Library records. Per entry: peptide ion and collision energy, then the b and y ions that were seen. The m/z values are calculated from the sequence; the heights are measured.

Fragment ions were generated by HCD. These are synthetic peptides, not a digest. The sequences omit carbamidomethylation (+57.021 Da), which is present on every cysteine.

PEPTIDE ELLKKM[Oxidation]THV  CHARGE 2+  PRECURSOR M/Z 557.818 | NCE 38
243.134[100] b2
255.145[72] y2
356.193[35] y3
380.213[19] y6 2+
436.755[22] y7 2+
499.279[32] b8 2+
503.228[22] y4
631.323[40] y5
759.418[33] y6
872.502[26] y7

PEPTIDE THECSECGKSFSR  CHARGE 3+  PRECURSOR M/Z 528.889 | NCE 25
239.114[35] b2
312.677[1] y5 2+
341.188[2] y6 2+
368.156[6] b3
372.634[2] b6 2+
409.219[2] y3
421.203[11] y7 2+
485.724[1] y8 2+
496.251[13] y4
528.187[1] b4
588.724[1] b10 2+
609.255[20] y10 2+
624.346[1] y5
673.777[100] y11 2+
681.368[4] y6
742.306[3] y12 2+
744.262[7] b6
841.398[3] y7
904.292[2] b7
961.314[3] b8
1057.473[2] y9

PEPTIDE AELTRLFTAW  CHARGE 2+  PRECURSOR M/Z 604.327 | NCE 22
201.087[24] b2
205.097[100] y1
276.134[41] y2
314.171[5] b3
377.182[17] y3
415.219[3] b4
416.240[1] b7 2+
466.764[7] b8 2+
502.282[10] b9 2+
504.287[8] y8 2+
524.250[6] y4
568.809[1] y9 2+
571.320[6] b5
637.334[2] y5
684.404[9] b6
793.436[4] y6
831.472[27] b7
894.483[11] y7
932.520[28] b8
1003.557[72] b9
1007.567[18] y8
1136.610[1] y9

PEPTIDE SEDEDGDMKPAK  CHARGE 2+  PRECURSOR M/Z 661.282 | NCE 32
147.113[22] y1
217.082[85] b2
218.150[8] y2
315.203[100] y3
332.109[57] b3
431.210[11] y8 2+
443.298[15] y4
461.151[8] b4
495.732[19] y9 2+
553.245[26] y10 2+
574.338[25] y5
576.178[12] b5
746.387[51] y7
748.227[11] b7
861.413[58] y8
990.456[28] y9
1105.483[79] y10

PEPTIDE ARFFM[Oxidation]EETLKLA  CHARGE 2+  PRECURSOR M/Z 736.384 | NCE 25
203.139[6] y2
228.146[1] b2
331.234[13] y3
444.318[3] y4
514.729[6] b8 2+
545.366[1] y5
571.271[2] b9 2+
635.318[12] b10 2+
669.318[2] b5
691.860[100] b11 2+
700.866[3] y11 2+
798.360[3] b6
927.403[6] b7
1028.451[15] b8
1141.535[69] b9
1244.623[2] y10
1269.630[12] b10

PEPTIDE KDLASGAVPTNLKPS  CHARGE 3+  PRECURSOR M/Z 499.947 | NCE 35
106.050[11] y1
203.103[42] y2
244.129[13] b2
258.145[3] b5 2+
286.656[1] b6 2+
322.174[4] b7 2+
330.190[2] y6 2+
331.198[16] y3
357.213[6] b3
371.708[1] b8 2+
378.716[92] y7 2+
428.250[8] b4
444.282[4] y4
492.280[1] y10 2+
558.325[14] y5
572.304[28] b6
584.322[2] b12 2+
643.341[100] b7
659.372[17] y6
742.409[27] b8
756.425[25] y7

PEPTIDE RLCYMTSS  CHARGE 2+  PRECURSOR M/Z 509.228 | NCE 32
106.050[31] y1
193.082[64] y2
270.192[4] b2
294.130[9] y3
413.191[19] b6 2+
430.223[54] b3
593.286[100] b4
724.327[82] b5
825.375[49] b6
912.407[18] b7

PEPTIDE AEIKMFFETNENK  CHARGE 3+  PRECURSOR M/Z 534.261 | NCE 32
147.113[19] y1
201.087[67] b2
261.156[52] y2
314.171[4] b3
390.198[15] y3
504.241[55] y4
573.307[21] b5
605.289[100] y5
606.292[15] b10 2+
644.306[27] y10 2+
700.848[17] y11 2+
720.375[56] b6
734.332[60] y6
867.443[22] b7
881.400[23] y7
996.486[6] b8
1028.468[33] y8
1159.509[39] y9

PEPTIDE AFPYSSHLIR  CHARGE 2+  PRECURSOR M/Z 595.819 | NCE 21
175.119[1] y1
219.113[5] b2
288.203[1] y2
316.166[1] b3
356.709[1] y6 2+
401.287[1] y3
438.240[1] y7 2+
479.229[1] b4
486.767[100] y8 2+
538.346[1] y4
560.301[2] y9 2+
566.261[1] b5
625.378[1] y5
653.293[1] b6
712.410[3] y6
790.352[1] b7
875.473[2] y7
903.436[1] b8
972.526[10] y8
1016.520[1] b9

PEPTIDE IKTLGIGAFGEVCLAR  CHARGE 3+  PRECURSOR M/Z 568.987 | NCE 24
175.119[7] y1
242.186[7] b2
246.156[13] y2
260.139[12] y4 2+
309.673[23] y5 2+
342.226[2] b7 2+
343.234[3] b3
359.240[17] y3
374.195[3] y6 2+
377.745[5] b8 2+
402.705[10] y7 2+
451.279[4] b9 2+
456.318[3] b4
476.239[42] y8 2+
479.790[1] b10 2+
511.758[3] y9 2+
513.340[7] b5
519.271[96] y4
540.269[8] y10 2+
544.311[11] b11 2+
593.845[5] b12 2+
596.811[2] y11 2+
618.339[67] y5
625.322[4] y12 2+
626.424[18] b6
673.860[2] b13 2+
681.864[2] y13 2+
683.445[9] b7
730.403[1] b14 2+
732.387[3] y14 2+
747.382[29] y6
754.482[50] b8
796.435[6] y15 2+
804.403[100] y7
901.551[16] b9
951.472[25] y8
958.572[7] b10
1022.509[2] y9
1079.530[6] y10
1087.615[19] b11
1186.683[5] b12

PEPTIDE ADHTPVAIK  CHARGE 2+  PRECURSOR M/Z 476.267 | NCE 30
147.113[96] y1
187.071[12] b2
260.197[24] y2
324.130[36] b3
331.234[13] y3
383.235[100] y7 2+
425.178[53] b4
440.748[28] y8 2+
527.355[65] y5
621.299[20] b6
628.403[47] y6
692.336[46] b7
765.462[12] y7
805.420[19] b8

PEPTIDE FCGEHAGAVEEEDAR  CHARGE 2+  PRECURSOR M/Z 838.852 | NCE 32
175.119[10] y1
246.156[100] y2
308.106[16] b2
424.193[18] y7 2+
592.271[30] y11 2+
619.268[10] y5
631.229[20] b5
702.266[21] b6
748.311[11] y6
765.318[16] y14 2+
830.325[19] b8
847.379[24] y7
918.416[15] y8
975.438[66] y9
1046.475[60] y10
1183.534[26] y11
1369.598[9] y13
1431.548[16] b13

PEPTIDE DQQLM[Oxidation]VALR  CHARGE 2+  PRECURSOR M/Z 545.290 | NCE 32
175.119[35] y1
244.093[100] b2
288.203[28] y2
303.176[5] y5 2+
359.240[64] y3
359.718[5] y6 2+
372.151[54] b3
423.747[2] y7 2+
458.309[62] y4
485.235[11] b4
605.344[72] y5
632.271[4] b5
718.428[69] y6
731.339[1] b6
802.376[1] b7
846.487[64] y7
974.545[1] y8

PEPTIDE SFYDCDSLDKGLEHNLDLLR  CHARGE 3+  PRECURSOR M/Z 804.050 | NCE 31
175.119[29] y1
235.108[100] b2
288.203[8] y2
401.287[45] y3
440.754[29] y7 2+
505.275[3] y8 2+
513.198[11] b4
516.314[15] y4
590.328[14] y10 2+
629.398[19] y5
654.375[46] y11 2+
711.889[21] y12 2+
743.441[40] y6
768.431[12] y13 2+
811.947[42] y14 2+
834.354[3] b14 2+
869.460[32] y15 2+
880.500[27] y7
949.475[53] y16 2+
1006.989[79] y17 2+
1009.543[15] y8
1088.521[70] y18 2+
1122.627[5] y9
1179.648[27] y10
1307.743[12] y11
1401.599[3] b12
1422.770[7] y12
1530.642[3] b13